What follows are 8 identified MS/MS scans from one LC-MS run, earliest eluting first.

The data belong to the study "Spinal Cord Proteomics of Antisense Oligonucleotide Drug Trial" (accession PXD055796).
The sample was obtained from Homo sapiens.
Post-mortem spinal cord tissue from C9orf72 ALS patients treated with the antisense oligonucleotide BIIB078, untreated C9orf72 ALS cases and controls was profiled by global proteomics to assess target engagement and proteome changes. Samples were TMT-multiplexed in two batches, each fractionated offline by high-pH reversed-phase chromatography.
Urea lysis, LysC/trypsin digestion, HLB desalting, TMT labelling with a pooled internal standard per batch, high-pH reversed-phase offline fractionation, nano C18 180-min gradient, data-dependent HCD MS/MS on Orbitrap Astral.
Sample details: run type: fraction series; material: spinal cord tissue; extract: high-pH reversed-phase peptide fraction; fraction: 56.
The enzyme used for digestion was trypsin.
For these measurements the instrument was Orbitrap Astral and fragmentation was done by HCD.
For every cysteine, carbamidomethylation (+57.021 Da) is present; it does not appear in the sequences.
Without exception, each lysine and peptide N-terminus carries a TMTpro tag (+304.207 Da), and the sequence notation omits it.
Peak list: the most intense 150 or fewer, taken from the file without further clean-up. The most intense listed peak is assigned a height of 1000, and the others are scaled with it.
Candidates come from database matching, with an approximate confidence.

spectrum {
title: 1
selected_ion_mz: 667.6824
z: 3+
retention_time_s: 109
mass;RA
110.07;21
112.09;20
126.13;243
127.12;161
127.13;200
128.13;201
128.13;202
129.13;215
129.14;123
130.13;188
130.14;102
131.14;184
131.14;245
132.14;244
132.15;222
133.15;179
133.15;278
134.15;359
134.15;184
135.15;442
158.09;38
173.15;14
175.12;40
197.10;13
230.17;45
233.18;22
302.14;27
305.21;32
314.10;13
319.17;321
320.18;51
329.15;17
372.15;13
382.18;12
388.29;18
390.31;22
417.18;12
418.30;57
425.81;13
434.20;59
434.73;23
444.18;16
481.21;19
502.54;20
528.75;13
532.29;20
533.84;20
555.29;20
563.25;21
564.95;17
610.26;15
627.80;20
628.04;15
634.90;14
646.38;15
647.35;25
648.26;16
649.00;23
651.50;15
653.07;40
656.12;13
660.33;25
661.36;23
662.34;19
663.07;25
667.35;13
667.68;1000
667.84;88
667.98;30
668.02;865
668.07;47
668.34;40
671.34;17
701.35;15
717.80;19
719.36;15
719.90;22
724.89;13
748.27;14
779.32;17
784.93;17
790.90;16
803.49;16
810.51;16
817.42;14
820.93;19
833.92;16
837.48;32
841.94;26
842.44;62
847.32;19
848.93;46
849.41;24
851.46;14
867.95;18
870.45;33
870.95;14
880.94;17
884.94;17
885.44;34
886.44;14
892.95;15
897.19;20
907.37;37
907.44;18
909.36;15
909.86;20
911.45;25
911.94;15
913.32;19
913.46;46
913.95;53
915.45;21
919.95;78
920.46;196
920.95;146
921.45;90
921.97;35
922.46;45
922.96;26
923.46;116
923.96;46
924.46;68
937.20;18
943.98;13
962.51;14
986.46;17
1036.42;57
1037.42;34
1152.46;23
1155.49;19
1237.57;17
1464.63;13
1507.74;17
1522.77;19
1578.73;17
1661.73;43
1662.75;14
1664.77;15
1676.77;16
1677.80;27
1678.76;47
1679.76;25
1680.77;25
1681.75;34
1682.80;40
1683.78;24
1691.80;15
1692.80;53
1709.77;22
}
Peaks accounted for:
ion	m/z
imm R-NH3	112.09
reporter	126.13
reporter	127.12
reporter	127.13
reporter	128.13
reporter	128.13
reporter	129.13
reporter	129.14
reporter	130.13
reporter	130.14
reporter	131.14
reporter	131.14
reporter	132.14
reporter	132.15
reporter	133.15
reporter	133.15
reporter	134.15
reporter	134.15
reporter	135.15
y1-NH3	158.09
y1	175.12
y3-NH3	302.14
tag ion	305.21
y3	319.17
y3 13C	320.18
a1	390.31
y4-NH3	417.18
b1	418.30
b2²⁺	425.81
y4	434.20
y5	563.25
p³⁺	667.68
p³⁺ 13C	668.02
b7²⁺	719.90
b9²⁺	841.94
y8	907.37
y9	1036.42
y9 13C	1037.42
Likeliest peptide: LKDEETNEDSGR
Match confidence: 0.99
Other contenders: none
Molecular formula: C70[13C]14H139N19[15N]4O32 | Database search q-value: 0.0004 | Organism: Homo sapiens

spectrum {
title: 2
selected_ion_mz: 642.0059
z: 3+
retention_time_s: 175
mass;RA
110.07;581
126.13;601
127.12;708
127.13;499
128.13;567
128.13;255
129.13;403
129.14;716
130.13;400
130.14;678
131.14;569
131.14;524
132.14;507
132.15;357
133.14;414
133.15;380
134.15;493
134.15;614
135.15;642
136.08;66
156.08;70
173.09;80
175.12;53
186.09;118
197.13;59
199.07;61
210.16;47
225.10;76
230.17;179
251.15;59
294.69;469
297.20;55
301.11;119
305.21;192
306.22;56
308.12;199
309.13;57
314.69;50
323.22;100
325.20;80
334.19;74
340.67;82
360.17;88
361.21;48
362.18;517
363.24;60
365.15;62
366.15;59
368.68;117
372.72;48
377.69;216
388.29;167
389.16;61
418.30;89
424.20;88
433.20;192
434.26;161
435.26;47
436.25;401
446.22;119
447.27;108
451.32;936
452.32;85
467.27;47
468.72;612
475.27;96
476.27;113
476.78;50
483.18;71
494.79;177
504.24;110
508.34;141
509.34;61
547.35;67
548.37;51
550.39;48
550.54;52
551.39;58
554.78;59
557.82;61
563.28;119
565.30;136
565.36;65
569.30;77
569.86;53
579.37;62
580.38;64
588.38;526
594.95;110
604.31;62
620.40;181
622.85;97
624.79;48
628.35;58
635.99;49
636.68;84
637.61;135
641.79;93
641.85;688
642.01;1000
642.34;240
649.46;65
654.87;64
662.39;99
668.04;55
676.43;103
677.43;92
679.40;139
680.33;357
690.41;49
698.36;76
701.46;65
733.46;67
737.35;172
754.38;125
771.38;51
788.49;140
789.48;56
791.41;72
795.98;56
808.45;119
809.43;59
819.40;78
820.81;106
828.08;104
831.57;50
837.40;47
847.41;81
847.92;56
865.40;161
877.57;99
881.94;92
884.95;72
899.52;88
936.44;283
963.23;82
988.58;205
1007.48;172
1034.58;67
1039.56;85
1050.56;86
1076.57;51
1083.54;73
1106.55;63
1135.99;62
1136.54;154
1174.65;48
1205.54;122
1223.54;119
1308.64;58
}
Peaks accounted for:
ion	m/z
imm H	110.07
reporter	126.13
reporter	127.12
reporter	127.13
reporter	128.13
reporter	128.13
reporter	129.13
reporter	129.14
reporter	130.13
reporter	130.14
reporter	131.14
reporter	131.14
reporter	132.14
reporter	132.15
reporter	133.14
reporter	133.15
reporter	134.15
reporter	134.15
reporter	135.15
y2²⁺	294.69
int DGQ	301.11
tag ion	305.21
b1	436.25
y1	451.32
y1 13C	452.32
y6²⁺	494.79
b2	565.30
y2	588.38
y9²⁺	622.85
p³⁺	642.01
p³⁺ 13C	642.34
b3	680.33
y3	701.46
b4	737.35
y4	788.49
a5	837.40
b5-H2O	847.41
b5	865.40
y5-H2O	899.52
b6	936.44
y6	988.58
b7	1007.48
b8	1136.54
b9-H2O	1205.54
b9	1223.54
Likeliest peptide: MEDGQAAESLHK
Match confidence: 0.99
Other contenders: none
Molecular formula: C69[13C]14H136N18[15N]4O27S | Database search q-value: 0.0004 | Organism: Homo sapiens

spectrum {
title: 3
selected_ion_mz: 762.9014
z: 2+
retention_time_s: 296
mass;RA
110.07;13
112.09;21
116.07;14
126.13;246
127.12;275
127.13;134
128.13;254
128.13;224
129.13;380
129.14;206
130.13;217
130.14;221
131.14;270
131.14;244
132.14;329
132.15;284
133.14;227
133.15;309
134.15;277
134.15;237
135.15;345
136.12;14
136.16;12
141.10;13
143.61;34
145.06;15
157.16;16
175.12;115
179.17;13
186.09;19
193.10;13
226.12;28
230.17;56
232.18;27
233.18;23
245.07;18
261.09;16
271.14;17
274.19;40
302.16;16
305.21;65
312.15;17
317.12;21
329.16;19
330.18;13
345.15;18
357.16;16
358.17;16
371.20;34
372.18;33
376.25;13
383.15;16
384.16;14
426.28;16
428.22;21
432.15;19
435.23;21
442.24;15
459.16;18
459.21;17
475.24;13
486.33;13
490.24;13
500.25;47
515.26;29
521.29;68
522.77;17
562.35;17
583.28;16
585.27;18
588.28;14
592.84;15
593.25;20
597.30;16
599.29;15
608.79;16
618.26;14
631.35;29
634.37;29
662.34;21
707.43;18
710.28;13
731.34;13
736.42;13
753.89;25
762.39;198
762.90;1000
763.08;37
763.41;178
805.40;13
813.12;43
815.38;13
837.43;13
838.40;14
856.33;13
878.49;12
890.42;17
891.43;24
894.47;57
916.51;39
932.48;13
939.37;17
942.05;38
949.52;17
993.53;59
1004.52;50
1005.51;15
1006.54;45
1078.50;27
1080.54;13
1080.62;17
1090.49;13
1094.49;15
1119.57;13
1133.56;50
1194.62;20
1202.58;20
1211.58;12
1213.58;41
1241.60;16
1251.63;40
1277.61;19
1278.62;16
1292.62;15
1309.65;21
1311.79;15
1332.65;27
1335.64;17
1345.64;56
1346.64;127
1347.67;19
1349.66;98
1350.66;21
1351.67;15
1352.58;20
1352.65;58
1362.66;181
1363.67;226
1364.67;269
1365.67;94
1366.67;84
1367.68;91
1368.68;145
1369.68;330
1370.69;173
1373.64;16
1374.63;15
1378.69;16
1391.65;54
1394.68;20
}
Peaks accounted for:
ion	m/z
imm R-NH3	112.09
reporter	126.13
reporter	127.12
reporter	127.13
reporter	128.13
reporter	128.13
reporter	129.13
reporter	129.14
reporter	130.13
reporter	130.14
reporter	131.14
reporter	131.14
reporter	132.14
reporter	132.15
reporter	133.14
reporter	133.15
reporter	134.15
reporter	134.15
reporter	135.15
y1	175.12
y2	274.19
tag ion	305.21
y3-NH3	371.20
y4-NH3	428.22
y5-NH3	515.26
b2	521.29
y6	631.35
b3	634.37
p-H2O²⁺	753.89
p²⁺	762.90
y8	891.43
b5	894.47
b6	993.53
y9	1004.52
y9 13C	1005.51
b7	1080.54
b8-H2O	1119.57
y10	1133.56
b9	1251.63
Likeliest peptide: SELEMVSGNVR
Match confidence: 0.99
Other contenders: none
Molecular formula: C57[13C]7H110N16[15N]2O22S | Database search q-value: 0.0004 | Organism: Homo sapiens

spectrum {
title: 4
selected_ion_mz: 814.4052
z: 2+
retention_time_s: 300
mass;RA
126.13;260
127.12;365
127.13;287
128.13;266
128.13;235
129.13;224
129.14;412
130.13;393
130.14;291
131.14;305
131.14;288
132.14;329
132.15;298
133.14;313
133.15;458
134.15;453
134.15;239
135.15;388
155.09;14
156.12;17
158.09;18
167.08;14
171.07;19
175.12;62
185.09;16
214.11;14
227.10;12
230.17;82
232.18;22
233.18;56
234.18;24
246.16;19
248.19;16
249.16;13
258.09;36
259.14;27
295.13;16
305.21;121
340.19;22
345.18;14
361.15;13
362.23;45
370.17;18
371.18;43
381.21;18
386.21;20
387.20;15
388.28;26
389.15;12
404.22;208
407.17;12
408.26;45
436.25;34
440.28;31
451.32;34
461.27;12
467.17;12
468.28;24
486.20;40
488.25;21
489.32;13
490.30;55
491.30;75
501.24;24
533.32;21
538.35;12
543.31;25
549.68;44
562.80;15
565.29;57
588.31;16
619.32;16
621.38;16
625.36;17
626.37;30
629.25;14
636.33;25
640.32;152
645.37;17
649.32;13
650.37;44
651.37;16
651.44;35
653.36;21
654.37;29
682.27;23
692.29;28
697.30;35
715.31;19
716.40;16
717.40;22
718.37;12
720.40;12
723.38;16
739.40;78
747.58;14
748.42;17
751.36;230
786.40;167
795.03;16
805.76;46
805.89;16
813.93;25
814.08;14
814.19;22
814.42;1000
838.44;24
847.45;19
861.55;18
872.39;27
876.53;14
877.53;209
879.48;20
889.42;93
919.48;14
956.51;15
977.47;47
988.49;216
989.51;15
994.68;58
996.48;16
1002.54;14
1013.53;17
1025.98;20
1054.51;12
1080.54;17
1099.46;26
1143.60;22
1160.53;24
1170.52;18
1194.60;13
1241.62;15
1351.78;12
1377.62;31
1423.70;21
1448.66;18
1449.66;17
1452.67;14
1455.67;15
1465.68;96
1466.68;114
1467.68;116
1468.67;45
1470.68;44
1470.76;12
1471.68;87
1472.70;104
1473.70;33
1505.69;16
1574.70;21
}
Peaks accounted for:
ion	m/z
reporter	126.13
reporter	127.12
reporter	127.13
reporter	128.13
reporter	128.13
reporter	129.13
reporter	129.14
reporter	130.13
reporter	130.14
reporter	131.14
reporter	131.14
reporter	132.14
reporter	132.15
reporter	133.14
reporter	133.15
reporter	134.15
reporter	134.15
reporter	135.15
y1-NH3	158.09
y1	175.12
y2-NH3	259.14
tag ion	305.21
y3-H2O	386.21
y3-NH3	387.20
int CLD	389.15
y3	404.22
a1	440.28
b1	468.28
int PCLD	486.20
y4-H2O	501.24
b3	640.32
b4	739.40
p-NH3²⁺	805.89
y7-NH3	872.39
y7	889.42
y8	988.49
b6	996.48
y10	1160.53
Likeliest peptide: YGDVPCLDQTR
Match confidence: 0.99
Other contenders: none
Molecular formula: C63[13C]7H111N17[15N]2O23S | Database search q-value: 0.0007 | Organism: Homo sapiens

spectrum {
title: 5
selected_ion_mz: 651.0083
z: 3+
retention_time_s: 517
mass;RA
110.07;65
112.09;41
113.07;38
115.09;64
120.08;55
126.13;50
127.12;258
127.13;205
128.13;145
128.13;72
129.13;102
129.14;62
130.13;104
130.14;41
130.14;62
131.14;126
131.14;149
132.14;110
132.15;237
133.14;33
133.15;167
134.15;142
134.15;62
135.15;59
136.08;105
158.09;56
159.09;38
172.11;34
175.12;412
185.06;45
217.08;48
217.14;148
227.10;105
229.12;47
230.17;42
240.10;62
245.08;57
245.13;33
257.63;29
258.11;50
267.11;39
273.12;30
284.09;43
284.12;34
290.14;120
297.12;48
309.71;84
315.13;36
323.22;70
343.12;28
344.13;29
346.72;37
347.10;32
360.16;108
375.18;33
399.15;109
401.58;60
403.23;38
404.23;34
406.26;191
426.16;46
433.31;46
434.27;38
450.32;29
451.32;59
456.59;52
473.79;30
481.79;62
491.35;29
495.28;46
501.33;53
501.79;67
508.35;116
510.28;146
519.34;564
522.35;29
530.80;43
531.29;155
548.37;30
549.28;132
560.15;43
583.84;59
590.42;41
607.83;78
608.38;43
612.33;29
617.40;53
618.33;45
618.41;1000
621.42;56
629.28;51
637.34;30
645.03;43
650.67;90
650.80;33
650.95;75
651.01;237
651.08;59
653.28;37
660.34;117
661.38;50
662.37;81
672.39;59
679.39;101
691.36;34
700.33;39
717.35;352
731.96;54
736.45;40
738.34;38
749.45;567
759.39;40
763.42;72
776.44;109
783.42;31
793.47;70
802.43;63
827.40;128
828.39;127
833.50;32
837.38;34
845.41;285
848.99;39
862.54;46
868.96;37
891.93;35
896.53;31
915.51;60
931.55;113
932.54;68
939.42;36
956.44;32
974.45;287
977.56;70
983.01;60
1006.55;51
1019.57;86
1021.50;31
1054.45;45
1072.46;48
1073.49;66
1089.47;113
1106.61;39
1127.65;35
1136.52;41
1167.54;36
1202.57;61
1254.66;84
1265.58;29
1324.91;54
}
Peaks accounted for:
ion	m/z
imm R-NH3	112.09
reporter	126.13
reporter	127.12
reporter	127.13
reporter	128.13
reporter	128.13
reporter	129.13
reporter	129.14
reporter	130.13
reporter	130.14
reporter	130.14
reporter	131.14
reporter	131.14
reporter	132.14
reporter	132.15
reporter	133.14
reporter	133.15
reporter	134.15
reporter	134.15
reporter	135.15
y1-NH3	158.09
y1	175.12
int DE-CO	217.08
int ML-CO	217.14
int LD	229.12
int EQ-H2O	240.10
int DE	245.08
int ML	245.13
y4-NH3²⁺	257.63
int EQ	258.11
y2-NH3	273.12
y2	290.14
int EQG-H2O	297.12
int EQG	315.13
int MLD	360.16
y3	403.23
b1	406.26
a2	491.35
b2-H2O	501.33
b2	519.34
y4	531.29
a3	590.42
b3	618.41
y5	660.34
y6-NH3	700.33
y6	717.35
b4	749.45
y7-H2O	827.40
y7-NH3	828.39
y7	845.41
b5	862.54
y8-H2O	956.44
y8	974.45
b6	977.56
y9-NH3	1072.46
y9	1089.47
b7	1106.61
y10	1202.57
Likeliest peptide: TLVMLDEQGEQLDR
Match confidence: 0.99
Other contenders: none
Molecular formula: C76[13C]7H140N20[15N]2O29S | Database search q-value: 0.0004 | Organism: Homo sapiens

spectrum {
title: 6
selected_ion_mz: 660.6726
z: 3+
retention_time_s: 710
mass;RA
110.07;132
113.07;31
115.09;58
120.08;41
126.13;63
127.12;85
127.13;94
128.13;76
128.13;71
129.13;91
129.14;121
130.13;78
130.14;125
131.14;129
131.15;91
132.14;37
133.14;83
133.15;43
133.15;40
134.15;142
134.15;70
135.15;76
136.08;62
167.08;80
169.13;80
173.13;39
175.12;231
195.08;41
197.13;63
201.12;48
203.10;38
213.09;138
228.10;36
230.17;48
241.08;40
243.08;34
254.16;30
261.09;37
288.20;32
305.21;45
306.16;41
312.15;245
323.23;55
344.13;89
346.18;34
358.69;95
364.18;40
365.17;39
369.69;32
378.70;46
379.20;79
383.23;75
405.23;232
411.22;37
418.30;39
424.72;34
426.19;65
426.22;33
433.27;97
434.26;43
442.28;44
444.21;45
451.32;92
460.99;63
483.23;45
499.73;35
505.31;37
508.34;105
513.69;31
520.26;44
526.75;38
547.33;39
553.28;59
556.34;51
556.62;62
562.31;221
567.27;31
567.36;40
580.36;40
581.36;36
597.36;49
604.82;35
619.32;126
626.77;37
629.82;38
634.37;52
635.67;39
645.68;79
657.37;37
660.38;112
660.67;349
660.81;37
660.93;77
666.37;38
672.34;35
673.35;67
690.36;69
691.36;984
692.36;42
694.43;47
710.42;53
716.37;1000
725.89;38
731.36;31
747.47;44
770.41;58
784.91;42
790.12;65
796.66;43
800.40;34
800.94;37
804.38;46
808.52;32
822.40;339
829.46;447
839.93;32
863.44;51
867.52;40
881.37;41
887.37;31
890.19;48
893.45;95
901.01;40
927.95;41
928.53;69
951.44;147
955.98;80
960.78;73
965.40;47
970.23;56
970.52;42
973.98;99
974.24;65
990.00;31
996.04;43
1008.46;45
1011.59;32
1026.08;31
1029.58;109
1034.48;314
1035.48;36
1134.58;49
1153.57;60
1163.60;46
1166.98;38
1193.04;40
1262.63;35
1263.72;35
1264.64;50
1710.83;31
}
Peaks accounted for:
ion	m/z
reporter	126.13
reporter	127.12
reporter	127.13
reporter	128.13
reporter	128.13
reporter	129.13
reporter	129.14
reporter	130.13
reporter	130.14
reporter	131.14
reporter	131.15
reporter	132.14
reporter	133.14
reporter	133.15
reporter	133.15
reporter	134.15
reporter	134.15
reporter	135.15
int PV-CO	169.13
int TV-CO	173.13
y1	175.12
int PV	197.13
int TV	201.12
int EM-H2O	243.08
int EM	261.09
tag ion	305.21
y2	306.16
int PVD	312.15
y6²⁺	358.69
y3	405.23
int PVDV	411.22
b2	433.27
y4	520.26
b3	562.31
y5	619.32
p³⁺	660.67
b4-H2O	673.35
b4	691.36
b4 13C	692.36
y6	716.37
b5-H2O	804.38
b5	822.40
y7	829.46
y8	928.53
b6	951.44
y9	1029.58
b7-H2O	1034.48
b7-H2O 13C	1035.48
b9	1264.64
Likeliest peptide: GAEEMETVIPVDVMR
Match confidence: 0.99
Other contenders: none
Molecular formula: C78[13C]7H143N19[15N]2O28S2 | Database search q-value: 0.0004 | Organism: Homo sapiens

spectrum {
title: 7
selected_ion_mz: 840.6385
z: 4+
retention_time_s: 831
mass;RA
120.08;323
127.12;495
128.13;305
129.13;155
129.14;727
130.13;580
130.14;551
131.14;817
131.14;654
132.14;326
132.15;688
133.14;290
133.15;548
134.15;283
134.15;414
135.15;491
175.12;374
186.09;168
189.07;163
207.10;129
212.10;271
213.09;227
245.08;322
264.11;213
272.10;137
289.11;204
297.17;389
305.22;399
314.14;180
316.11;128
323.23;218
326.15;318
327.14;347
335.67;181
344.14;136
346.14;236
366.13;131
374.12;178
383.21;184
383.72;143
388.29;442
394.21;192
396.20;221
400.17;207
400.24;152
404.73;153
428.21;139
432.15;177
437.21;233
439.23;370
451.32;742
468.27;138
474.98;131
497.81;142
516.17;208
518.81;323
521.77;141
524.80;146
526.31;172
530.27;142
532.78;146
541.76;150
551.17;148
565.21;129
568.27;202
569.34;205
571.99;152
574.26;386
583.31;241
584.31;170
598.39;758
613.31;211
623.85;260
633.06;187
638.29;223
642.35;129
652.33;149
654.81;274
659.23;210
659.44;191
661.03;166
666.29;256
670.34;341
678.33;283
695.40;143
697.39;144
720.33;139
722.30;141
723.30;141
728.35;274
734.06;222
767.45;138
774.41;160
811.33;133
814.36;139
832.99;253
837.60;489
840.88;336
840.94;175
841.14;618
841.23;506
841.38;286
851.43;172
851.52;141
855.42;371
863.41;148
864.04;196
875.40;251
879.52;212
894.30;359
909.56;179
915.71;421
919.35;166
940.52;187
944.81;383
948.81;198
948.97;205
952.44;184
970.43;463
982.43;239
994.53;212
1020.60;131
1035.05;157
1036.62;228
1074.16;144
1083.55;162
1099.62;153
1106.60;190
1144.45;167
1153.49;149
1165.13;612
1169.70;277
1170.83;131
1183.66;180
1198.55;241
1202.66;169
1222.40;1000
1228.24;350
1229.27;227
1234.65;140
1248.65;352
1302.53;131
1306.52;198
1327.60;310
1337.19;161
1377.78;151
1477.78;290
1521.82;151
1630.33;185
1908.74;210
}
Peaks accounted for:
ion	m/z
imm F	120.08
reporter	127.12
reporter	128.13
reporter	129.13
reporter	129.14
reporter	130.13
reporter	130.14
reporter	131.14
reporter	131.14
reporter	132.14
reporter	132.15
reporter	133.14
reporter	133.15
reporter	134.15
reporter	134.15
reporter	135.15
tag ion	305.22
y1	451.32
b1	468.27
y6²⁺	518.81
b2	583.31
b2 13C	584.31
y2	598.39
a3	642.35
b3-H2O	652.33
b3	670.34
b5	855.42
y14²⁺	952.44
b6	970.43
y6	1036.62
b7	1083.55
b8	1198.55
b9	1327.60
Likeliest peptide: YDSGQDLDEEGMNMGDFDPNNIFK
Match confidence: 0.90
Other contenders: none
Molecular formula: C132[13C]14H217N31[15N]4O51S2 | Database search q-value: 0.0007 | Organism: Homo sapiens

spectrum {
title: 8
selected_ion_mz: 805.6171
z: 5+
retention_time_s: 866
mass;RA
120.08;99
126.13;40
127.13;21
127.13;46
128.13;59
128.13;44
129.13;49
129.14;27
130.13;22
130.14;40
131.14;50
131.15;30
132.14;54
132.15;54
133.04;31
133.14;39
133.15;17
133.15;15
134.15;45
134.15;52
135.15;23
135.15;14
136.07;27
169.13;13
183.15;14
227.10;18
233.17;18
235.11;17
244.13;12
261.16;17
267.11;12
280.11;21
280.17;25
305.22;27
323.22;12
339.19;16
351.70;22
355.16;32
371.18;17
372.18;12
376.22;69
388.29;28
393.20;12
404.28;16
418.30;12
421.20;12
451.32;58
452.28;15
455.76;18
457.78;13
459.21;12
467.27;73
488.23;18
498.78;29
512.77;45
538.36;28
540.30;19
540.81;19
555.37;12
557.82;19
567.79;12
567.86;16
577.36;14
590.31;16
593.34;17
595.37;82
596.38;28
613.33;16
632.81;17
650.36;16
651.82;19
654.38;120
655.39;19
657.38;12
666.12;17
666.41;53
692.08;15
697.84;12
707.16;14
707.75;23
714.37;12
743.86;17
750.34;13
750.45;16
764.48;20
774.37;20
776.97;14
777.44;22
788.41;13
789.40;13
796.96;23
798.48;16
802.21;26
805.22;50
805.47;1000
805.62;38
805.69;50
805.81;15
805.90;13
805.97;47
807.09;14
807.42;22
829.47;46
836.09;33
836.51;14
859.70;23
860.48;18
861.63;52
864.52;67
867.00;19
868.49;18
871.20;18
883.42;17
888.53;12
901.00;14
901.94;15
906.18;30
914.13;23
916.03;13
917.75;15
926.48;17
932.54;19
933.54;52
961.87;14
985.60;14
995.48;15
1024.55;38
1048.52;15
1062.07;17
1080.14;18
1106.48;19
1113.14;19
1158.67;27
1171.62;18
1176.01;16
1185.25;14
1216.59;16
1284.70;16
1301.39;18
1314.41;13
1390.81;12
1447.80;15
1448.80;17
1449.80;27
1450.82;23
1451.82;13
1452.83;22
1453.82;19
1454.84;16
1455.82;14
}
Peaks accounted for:
ion	m/z
imm F	120.08
reporter	126.13
reporter	127.13
reporter	127.13
reporter	128.13
reporter	128.13
reporter	129.13
reporter	129.14
reporter	130.13
reporter	130.14
reporter	131.14
reporter	131.15
reporter	132.14
reporter	132.15
imm C(cam)	133.04
reporter	133.14
reporter	133.15
reporter	133.15
reporter	134.15
reporter	134.15
reporter	135.15
reporter	135.15
imm Y	136.07
int PEQ	355.16
int PLC	371.18
b1	404.28
y1	451.32
y2	538.36
y3-H2O	577.36
y3	595.37
y3 13C	596.38
int GCK	650.36
b3	654.38
b3 13C	655.39
y4	666.41
p-NH3⁵⁺	802.21
p⁵⁺	805.62
p⁵⁺ 13C	805.81
y5	829.47
y17³⁺	836.09
b5	864.52
y19³⁺	914.13
b6	1024.55
b7	1171.62
b8	1284.70
Likeliest peptide: VSYPLCFIFSSPVGCKPEQQMMYAGSK
Match confidence: 0.90
Other contenders: none
Molecular formula: C163[13C]21H286N36[15N]6O49S4 | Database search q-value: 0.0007